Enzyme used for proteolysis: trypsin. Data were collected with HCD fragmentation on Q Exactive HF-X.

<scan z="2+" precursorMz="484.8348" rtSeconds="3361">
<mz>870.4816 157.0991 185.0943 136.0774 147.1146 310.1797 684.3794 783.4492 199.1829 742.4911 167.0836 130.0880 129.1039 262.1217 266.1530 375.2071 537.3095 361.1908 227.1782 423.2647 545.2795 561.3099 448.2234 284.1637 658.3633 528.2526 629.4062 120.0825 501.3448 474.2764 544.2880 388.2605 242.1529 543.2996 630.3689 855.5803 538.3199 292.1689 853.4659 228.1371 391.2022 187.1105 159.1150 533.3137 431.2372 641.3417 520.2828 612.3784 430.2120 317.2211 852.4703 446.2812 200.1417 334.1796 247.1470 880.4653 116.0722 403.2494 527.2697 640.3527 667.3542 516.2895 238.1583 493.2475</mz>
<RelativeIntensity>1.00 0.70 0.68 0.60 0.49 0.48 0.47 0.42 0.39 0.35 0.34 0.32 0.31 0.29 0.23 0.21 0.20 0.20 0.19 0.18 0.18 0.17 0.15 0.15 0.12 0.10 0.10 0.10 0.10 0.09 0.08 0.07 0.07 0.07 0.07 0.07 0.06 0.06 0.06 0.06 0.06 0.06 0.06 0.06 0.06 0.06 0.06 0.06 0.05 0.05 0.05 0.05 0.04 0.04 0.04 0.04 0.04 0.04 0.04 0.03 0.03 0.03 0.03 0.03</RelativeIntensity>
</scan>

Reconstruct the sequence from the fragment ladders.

Precursor m/z 484.8348, charge 2+, neutral mass 967.655 Da.

Starting from water plus a proton (19.018), the y series reads from the C-terminus:
y1 147.1146: +128.0968 = K
y3 317.2211: +170.1065 = a gap that fits A + V, or G + L/I (order open)
y4 388.2605: +71.0394 = A
y5 501.3448: +113.0843 = L/I
y6 629.4062: +128.0614 = Q
y7 742.4911: +113.0849 = L/I
y8 855.5803: +113.0892 = L/I
Delta (MH+ - last y): 113.08 = L/I

What the steps support is LLLQLA[gap 170.1065]K; they leave the rest open. L stands for leucine or isoleucine, which have the same mass.

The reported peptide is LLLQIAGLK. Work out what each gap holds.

GL accounts for the 170.1065 gap (calc. 170.106).
Its calculated mass is 967.643 Da, and the precursor gives 967.655.

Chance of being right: 99%
Peak labels: y1-H2O 129.1039, y1-NH3 130.0880, y1 147.1146, a2 199.1829, b2 227.1782, y3 317.2211, y4 388.2605, y5 501.3448, y6-NH3 612.3784, y6 629.4062, y7 742.4911, y8 855.5803